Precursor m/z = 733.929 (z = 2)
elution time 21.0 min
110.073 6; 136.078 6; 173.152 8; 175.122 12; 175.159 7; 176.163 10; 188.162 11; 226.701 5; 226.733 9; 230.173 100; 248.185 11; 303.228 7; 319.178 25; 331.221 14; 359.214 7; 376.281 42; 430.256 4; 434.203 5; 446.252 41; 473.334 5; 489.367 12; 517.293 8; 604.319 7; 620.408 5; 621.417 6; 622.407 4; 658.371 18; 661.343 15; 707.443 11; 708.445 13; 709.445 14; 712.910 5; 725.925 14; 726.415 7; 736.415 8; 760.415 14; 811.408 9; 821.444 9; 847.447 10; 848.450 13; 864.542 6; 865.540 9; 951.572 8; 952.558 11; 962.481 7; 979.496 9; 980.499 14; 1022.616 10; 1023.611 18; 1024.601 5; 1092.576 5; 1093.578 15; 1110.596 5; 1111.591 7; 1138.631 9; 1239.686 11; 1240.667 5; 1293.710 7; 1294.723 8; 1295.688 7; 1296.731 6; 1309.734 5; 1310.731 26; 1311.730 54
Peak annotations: y1 +K[+229.1629] (376.281) | y2 +L (489.367) | y3 +M (620.408) | y4 +S (707.443) | b1 +[+229.1629]-T (331.221) | b2 +D (446.252) | b3 +A (517.293) | b4 +S (604.319) | b5 +G (661.343) | b6 +V (760.415) | b7 +S (847.447) | a1 (303.228) | tag ion (230.173)
Top hit: [+229.1629]-TDASGVSMLK[+229.1629] [very high]
Elemental formula: C57[13C]8H113N13[15N]2O20S; Calculated mass: 1465.8216 Da; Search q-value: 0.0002

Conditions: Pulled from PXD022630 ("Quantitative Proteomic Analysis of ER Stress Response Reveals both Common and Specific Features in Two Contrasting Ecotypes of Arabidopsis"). Sample source (organism): Arabidopsis thaliana. The sample: material: whole seedlings. Proteins were cut into peptides with trypsin. The spectra come from Q Exactive, and fragmentation was by HCD.